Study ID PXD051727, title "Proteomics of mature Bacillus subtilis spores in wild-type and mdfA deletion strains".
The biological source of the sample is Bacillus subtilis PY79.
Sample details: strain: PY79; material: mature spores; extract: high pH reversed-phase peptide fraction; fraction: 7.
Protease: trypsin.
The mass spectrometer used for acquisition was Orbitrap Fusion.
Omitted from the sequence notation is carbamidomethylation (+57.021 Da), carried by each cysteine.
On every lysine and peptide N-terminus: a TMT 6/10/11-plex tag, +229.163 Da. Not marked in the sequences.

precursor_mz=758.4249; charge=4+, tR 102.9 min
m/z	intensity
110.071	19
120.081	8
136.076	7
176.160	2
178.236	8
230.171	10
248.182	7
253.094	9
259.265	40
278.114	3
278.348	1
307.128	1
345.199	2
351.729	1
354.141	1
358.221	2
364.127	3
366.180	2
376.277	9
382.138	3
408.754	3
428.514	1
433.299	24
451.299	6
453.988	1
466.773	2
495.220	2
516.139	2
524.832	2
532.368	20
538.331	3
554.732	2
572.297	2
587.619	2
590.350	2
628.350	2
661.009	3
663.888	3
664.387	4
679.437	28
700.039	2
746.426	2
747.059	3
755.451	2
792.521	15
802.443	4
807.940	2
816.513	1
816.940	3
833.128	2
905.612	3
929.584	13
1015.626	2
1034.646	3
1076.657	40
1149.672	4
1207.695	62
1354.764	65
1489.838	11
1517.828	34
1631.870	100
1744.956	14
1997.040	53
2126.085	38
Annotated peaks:
376.277	y1
433.299	y2
532.368	y3
679.437	y4
792.521	y5
905.612	y6
1034.646	y7
1149.672	y8
345.199	b1
351.729	b2(2+)
408.754	b4(2+)
929.584	b5
1076.657	b6
1207.695	b7
1354.764	b8
1517.828	b9
1631.870	b10
1744.956	b11
1997.040	b13
2126.085	b14
747.059	b15(3+)
1489.838	a9
253.094	int. HD
278.114	int. YN
364.127	int. HDE-H2O
366.180	int. IHD
382.138	int. HDE
495.220	int. IHDE
110.071	Imm-H
120.081	Imm-F
136.076	Imm-Y
230.171	intact tag
Sequence: DKGGIFMFYNIHDELLFVGK - 0.99
Calculated mass: 3029.6657 Da
Precursor mass error: +1.6 ppm
Intensity explained: 84%
Backbone bonds with an ion: 18 of 19
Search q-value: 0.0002
Residues whose order the peaks leave open: none